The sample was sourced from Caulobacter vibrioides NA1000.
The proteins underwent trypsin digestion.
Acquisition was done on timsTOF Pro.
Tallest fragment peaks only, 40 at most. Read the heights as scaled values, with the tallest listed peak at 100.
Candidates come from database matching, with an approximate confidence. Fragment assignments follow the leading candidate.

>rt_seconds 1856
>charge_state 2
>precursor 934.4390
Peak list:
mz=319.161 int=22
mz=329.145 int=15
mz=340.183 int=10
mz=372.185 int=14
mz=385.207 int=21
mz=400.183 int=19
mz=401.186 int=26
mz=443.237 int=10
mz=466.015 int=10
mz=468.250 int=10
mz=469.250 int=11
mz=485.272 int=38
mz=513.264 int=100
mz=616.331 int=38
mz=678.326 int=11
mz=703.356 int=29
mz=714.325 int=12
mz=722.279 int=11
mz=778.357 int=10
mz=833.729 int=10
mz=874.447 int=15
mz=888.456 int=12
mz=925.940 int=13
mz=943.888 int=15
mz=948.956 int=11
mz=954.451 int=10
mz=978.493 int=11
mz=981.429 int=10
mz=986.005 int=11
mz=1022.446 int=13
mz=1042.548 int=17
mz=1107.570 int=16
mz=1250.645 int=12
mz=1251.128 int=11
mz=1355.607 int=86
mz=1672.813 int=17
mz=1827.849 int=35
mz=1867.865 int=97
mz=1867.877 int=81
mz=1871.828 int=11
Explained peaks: {"y3 +DGK": 319.16, "y6 +PSL": 616.33, "y7 +S": 703.36, "y13": 1355.61, "b4": 385.21, "b6 +GA": 513.26, "a6": 485.27, "precursor": 1867.87, "internal EAGA": 329.15}
Candidates, best first:
1) AIEAGAPGGYYN[Deamidated]SPSLDGK - very likely, 85%
PTMs: deamidation on N12
Molecular formula: C82H122N20O30
Calculated monoisotopic mass: 1866.8636 Da
Backbone bonds with an ion: 5 of 18
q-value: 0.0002
Protein's organism: Caulobacter vibrioides
Measured neutral mass: 1866.863 Da
Order taken from the database: A1-A4, G5-A6, P7-N12, P14-L16, D17-K19